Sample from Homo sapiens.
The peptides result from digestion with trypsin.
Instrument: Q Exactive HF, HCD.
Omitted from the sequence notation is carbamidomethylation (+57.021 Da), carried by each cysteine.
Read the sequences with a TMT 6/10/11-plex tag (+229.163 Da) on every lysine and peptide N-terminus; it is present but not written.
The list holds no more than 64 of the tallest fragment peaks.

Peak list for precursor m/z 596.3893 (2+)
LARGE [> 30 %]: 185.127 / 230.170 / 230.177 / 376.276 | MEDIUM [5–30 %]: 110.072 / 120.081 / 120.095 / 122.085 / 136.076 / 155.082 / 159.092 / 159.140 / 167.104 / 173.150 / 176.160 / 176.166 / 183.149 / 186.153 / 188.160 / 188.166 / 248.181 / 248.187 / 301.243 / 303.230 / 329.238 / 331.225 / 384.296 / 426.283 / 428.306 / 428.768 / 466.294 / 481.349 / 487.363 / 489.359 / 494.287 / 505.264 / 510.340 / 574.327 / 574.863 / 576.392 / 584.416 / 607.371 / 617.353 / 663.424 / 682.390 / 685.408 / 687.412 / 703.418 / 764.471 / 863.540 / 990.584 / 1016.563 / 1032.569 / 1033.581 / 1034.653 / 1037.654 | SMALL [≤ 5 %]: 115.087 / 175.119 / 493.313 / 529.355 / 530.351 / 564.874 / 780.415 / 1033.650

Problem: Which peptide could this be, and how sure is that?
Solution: VVTSSIK (high)

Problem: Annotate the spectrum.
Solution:
230.170	tag ion
301.243	a(1)
329.238	b(1)
376.276	y(1)
428.306	b(2)
489.359	y(2)
529.355	b(3)
576.392	y(3)
663.424	y(4)
685.408	b(5)-H2O
703.418	b(5)
764.471	y(5)
863.540	y(6)

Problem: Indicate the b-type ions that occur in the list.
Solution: b1, b2, b3 and b5.